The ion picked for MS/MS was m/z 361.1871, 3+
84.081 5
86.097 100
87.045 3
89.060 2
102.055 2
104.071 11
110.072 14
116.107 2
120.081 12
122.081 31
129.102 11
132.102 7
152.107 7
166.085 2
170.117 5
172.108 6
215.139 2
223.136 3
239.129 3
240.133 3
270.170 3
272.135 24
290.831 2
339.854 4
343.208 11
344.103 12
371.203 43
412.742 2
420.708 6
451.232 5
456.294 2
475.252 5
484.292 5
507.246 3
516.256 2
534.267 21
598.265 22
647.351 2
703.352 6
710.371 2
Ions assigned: 86.097 [imm. L/I]; 102.055 [imm. E]; 120.081 [imm. F]; 166.085 [y1]; 272.135 [b2]; 339.854 [prec-CH4SO³⁺]; 343.208 [a3]; 371.203 [b3]; 451.232 [y3]; 456.294 [a4]; 484.292 [b4]; 534.267 [y4-CH4SO]; 598.265 [y4]; 647.351 [y5-CH4SO]
Potential peptides:
  RDVIM[Oxidation]REF (prob. 0.99)
Mods: oxidation on M5 | Calculated mass: 1080.5386 Da | Explained intensity: 62% | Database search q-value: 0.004 | Order not fixed by the main ion series: R1-D2, R6-E7

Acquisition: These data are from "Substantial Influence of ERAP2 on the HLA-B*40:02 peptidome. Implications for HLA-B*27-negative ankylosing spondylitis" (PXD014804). The sample is from Homo sapiens. Sample details: strain: HMy2.C1R transfected with HLA-B*40:02; material: B lymphoblastoid cells; extract: HLA class I-bound peptides (W6/32 immunoaffinity, acid elution). Protease treatment was omitted before the peptides were measured. Spectra from Q Exactive, fragmentation method HCD.